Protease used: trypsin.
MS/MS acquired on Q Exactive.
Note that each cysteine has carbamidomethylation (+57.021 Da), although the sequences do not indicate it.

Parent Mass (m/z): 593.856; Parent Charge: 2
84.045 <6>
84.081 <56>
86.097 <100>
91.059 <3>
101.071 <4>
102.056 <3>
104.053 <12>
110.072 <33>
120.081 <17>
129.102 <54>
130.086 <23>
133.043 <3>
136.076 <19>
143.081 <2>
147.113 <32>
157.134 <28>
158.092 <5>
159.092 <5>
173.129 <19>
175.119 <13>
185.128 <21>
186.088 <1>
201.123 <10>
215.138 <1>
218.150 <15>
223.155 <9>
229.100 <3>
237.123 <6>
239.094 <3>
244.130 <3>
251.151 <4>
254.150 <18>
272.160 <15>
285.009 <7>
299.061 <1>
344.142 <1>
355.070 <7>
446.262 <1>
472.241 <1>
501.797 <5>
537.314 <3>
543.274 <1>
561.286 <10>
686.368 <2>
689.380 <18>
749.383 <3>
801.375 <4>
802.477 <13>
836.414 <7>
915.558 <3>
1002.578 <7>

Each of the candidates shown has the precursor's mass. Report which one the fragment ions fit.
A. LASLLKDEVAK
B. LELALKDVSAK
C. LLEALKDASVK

A

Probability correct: 99%
Annotation: imm(E-H2O) 84.045, imm(K-NH3) 84.081, imm(L/I) 86.097, imm(E) 102.056, y1-H2O 129.102, y1-NH3 130.086, y1 147.113, a2 157.134, b2 185.128, y2-NH3 201.123, y2 218.150, internal-KD 244.130, b3-H2O 254.150, b3 272.160, y4 446.262, internal-KDEV 472.241, y9^2 501.797, y10^2 537.314, y5-H2O 543.274, y5 561.286, y6 689.380, y7 802.477, y8 915.558, y9 1002.578